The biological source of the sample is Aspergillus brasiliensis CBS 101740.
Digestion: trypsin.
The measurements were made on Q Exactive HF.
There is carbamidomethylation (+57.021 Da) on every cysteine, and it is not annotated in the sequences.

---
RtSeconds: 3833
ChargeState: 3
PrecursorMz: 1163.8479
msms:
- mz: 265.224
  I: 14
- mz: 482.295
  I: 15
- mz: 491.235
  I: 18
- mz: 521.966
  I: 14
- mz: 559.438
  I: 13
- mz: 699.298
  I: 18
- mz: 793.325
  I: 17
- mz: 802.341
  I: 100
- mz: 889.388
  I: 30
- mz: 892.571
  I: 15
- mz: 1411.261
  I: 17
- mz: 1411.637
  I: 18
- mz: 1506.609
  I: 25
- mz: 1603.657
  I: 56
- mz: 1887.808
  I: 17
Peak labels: y4 491.235 | y8 889.388 | y14 1506.609 | y15 +P 1603.657 | y15++ 802.341 | y15-H2O++ 793.325
Best hit: TNIHPESPEDFEFIETPPASCTTPADDCGVR
ID confidence: low, 60%